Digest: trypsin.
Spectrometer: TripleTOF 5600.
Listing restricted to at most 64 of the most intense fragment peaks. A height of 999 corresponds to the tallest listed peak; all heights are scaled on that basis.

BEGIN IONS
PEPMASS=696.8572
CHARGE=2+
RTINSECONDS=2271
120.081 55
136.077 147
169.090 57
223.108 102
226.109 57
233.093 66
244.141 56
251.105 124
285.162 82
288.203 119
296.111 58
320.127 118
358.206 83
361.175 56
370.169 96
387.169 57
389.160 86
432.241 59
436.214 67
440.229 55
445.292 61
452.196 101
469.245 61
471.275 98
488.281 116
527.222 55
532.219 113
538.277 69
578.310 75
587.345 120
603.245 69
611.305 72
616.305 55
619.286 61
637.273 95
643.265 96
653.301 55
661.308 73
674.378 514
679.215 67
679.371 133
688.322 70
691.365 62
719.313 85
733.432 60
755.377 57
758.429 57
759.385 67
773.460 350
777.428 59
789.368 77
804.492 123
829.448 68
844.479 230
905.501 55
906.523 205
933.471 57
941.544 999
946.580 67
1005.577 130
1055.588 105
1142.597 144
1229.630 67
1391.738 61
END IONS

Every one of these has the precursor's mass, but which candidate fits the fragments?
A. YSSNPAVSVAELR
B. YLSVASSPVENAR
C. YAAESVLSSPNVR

Answer: A (YSSNPAVSVAELR). Matched b and y ions: 12 for A, 1 for B and 1 for C.

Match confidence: high, 99%
Assigned peaks: y2 (288.203), y4 (488.281), y5 (587.345), y6 (674.378), y7 (773.460), y8 (844.479), y9 (941.544), y9++ (471.275), y10 (1055.588), y11 (1142.597), y12 (1229.630), b2 (251.105), b2-H2O (233.093), b3-H2O (320.127), b6-NH3 (603.245), a2 (223.108), int SNPA (370.169), immonium Y (136.077)